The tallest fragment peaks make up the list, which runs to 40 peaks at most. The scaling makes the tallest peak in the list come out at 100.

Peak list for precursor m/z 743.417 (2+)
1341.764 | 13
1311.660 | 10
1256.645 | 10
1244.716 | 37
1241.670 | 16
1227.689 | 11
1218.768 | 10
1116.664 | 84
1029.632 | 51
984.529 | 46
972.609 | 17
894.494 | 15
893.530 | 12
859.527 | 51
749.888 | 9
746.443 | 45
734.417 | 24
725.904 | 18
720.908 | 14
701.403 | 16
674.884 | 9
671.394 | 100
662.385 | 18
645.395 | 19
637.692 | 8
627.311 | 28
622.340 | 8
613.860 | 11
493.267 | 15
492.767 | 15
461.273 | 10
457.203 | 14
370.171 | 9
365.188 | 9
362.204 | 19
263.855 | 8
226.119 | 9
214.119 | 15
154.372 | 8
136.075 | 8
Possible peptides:
#1 [+57.0215]-SPQSGLLTALVGSAK (confidence 0.85)
#2 other (confidence 0.15)
Modified residues: carbamidomethylation on the N-terminus
Formula: C64H112N18O22
Matched intensity: 69%
Bonds covered: 10 of 14
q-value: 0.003
Neutral mass: 1484.819 Da
Stretches of unproven order: A9-L10, G12-K15
Assigned peaks:
ion	m/z
a2	214.119
int PQ	226.119
y4	362.204
b3	370.171
b4	457.203
y5	461.273
y13-H2O++	613.860
b6	627.311
y7	645.395
y14-H2O++	662.385
y14++	671.394
precursor-H2O++	734.417
y8	746.443
y9	859.527
y10	972.609
y11	1029.632
y12	1116.664
y13-NH3	1227.689
y13	1244.716
y14	1341.764

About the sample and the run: Sample species: Ferrimicrobium acidiphilum DSM 19497. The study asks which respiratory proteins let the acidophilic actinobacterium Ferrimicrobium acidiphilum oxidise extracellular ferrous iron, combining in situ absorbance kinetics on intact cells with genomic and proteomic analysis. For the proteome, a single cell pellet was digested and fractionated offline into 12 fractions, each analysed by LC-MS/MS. Sample details: strain: DSM 19497; material: cells. The proteins had been digested by trypsin. Spectra were acquired by HCD fragmentation; the instrument was Orbitrap Fusion.